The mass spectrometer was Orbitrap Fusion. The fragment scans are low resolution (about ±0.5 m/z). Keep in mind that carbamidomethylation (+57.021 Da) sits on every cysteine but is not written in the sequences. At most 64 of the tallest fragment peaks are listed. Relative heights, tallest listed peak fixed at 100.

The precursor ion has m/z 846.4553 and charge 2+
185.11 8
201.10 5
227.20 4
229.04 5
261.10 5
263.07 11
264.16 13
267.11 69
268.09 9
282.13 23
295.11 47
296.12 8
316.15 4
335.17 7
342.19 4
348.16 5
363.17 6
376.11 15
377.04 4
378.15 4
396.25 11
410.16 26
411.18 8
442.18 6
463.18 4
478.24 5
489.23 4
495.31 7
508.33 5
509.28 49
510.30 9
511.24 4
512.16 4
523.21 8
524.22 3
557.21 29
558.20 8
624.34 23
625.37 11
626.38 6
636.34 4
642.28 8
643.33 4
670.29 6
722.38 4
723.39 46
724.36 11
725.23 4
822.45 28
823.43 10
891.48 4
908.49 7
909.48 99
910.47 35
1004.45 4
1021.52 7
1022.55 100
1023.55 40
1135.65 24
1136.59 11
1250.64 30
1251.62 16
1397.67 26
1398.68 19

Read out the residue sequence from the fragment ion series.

Charge 2+ and m/z 846.4553 put the neutral mass of the precursor at 1690.896 Da.

From a start of water plus a proton (19.018), the y ions read from the C-terminal end:
y(n) 185.11: +166.09 = an unresolved gap
y(n) 282.13: +97.02 = P
y(n) 396.25: +114.12 = N
y(n) 509.28: +113.03 = L/I
y(n) 624.34: +115.06 = D
y(n) 723.39: +99.05 = V
y(n) 822.45: +99.06 = V
y(n) 909.48: +87.03 = S
y(n) 1022.55: +113.07 = L/I
y(n) 1135.65: +113.10 = L/I
y(n) 1250.64: +114.99 = D
y(n) 1397.67: +147.03 = F
Last y ion to whole peptide (MH+): 294.23 = a gap that fits F + F, or F + M(+15.99), or M + Y, or M(+15.99) + M(+15.99) (order open)

b series | from N-terminus | start H+ (1.007):
b2 295.11: +294.10 = a gap that fits F + F, or F + M(+15.99), or M + Y, or M(+15.99) + M(+15.99) (order open)
b3 442.18: +147.07 = F
b4 557.21: +115.03 = D
b5 670.29: +113.08 = L/I

So far the sequence reads <294.10>FDLLSVVDLNP<166.09>, with masses in place of the unread parts. Read L as L or I.

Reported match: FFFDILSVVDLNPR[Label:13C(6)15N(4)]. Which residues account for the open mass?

294.10 Da is FF, whose residues add up to 294.137.
166.09 Da is R[Label:13C(6)15N(4)], whose residues add up to 166.109.
Whole peptide: calculated 1690.896 Da, measured 1690.896.

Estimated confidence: near certain
Annotated peaks: 185.11 -> y1, 282.13 -> y2, 396.25 -> y3, 509.28 -> y4, 624.34 -> y5, 723.39 -> y6, 822.45 -> y7, 909.48 -> y8, 1022.55 -> y9, 1135.65 -> y10, 1250.64 -> y11, 1397.67 -> y12, 295.11 -> b2, 442.18 -> b3, 557.21 -> b4, 670.29 -> b5, 264.16 -> y2-H2O, 378.15 -> y3-H2O, 891.48 -> y8-H2O, 267.11 -> a2, 642.28 -> a5, 510.30 -> y4 iso1, 558.20 -> b4 iso1, 625.37 -> y5 iso1, 724.36 -> y6 iso1, 823.43 -> y7 iso1, 910.47 -> y8 iso1, 1023.55 -> y9 iso1, 1136.59 -> y10 iso1, 1251.62 -> y11 iso1, 1398.68 -> y12 iso1